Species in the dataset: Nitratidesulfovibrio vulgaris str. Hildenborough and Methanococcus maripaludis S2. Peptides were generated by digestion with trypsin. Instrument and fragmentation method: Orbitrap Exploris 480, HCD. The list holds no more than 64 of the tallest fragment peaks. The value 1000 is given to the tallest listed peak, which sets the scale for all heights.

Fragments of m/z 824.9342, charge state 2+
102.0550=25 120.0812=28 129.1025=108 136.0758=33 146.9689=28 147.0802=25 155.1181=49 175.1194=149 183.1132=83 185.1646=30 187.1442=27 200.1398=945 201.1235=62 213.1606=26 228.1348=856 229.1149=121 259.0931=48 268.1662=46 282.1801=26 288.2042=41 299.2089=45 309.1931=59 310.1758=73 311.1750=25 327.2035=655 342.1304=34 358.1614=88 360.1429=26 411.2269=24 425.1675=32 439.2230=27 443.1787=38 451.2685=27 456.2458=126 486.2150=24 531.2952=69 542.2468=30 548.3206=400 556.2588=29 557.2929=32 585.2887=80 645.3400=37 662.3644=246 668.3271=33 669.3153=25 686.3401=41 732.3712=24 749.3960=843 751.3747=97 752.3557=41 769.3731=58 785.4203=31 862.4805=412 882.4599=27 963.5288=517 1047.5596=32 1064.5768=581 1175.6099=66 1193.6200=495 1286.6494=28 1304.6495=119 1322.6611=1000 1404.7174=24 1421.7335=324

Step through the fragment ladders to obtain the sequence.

A neutral mass of 1647.854 Da follows from the precursor at m/z 824.9342 with charge 2+.

y ladder, starting at 19.018 for water plus a proton, read from the C-terminus:
y1 175.1194: +156.1016 = R
y2 288.2042: +113.0848 = L/I
y3 451.2685: +163.0643 = Y
y4 548.3206: +97.0521 = P
y5 662.3644: +114.0438 = N
y6 749.3960: +87.0316 = S
y7 862.4805: +113.0845 = L/I
y8 963.5288: +101.0483 = T
y9 1064.5768: +101.0480 = T
y10 1193.6200: +129.0432 = E
y11 1322.6611: +129.0411 = E
y12 1421.7335: +99.0724 = V
Difference between MH+ and the last y ion: 227.13 = a mass that would fit A + R, or L/I + N, or Q + V

b series read N-terminus first; origin at a proton (1.007):
b2 228.1348: +227.1275 = a mass that would fit A + R, or L/I + N, or Q + V
b3 327.2035: +99.0687 = V
b4 456.2458: +129.0423 = E
b5 585.2887: +129.0429 = E
b6 686.3401: +101.0514 = T

The steps fix (227.1275 Da)VEETTLSNPYLR, where a mass stands for residues that they leave open. L stands for leucine or isoleucine, which have the same mass.

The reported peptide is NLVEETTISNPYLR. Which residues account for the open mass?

The gap of 227.1275 is NL, calculated 227.127.
Peptide mass: 1647.847 Da (calculated).

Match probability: 99%
Explained peaks:
y11 1322.66
a2 200.14
b2 228.13
y6 749.40
b3 327.20
y9 1064.58
y8 963.53
y10 1193.62
y7 862.48
y4 548.32
y12 1421.73
y5 662.36
y1 175.12
b4 456.25
y11-H2O 1304.65
internal VEE 358.16
internal IS-H2O 183.11
b5 585.29
b3-NH3 310.18
y4-NH3 531.30
y10-H2O 1175.61
internal IS 201.12
b3-H2O 309.19
b7-H2O 769.37
internal EE 259.09
a3 299.21
b6 686.34
y2 288.20
y5-NH3 645.34
internal EET-H2O 342.13
b6-H2O 668.33
imm. Y 136.08
y9-NH3 1047.56
a5 557.29
internal LV-CO 185.16
y3 451.27
b8-H2O 882.46
b4-NH3 439.22
internal LV 213.16
internal EET 360.14
imm. E 102.06
b6-NH3 669.32
y6-NH3 732.37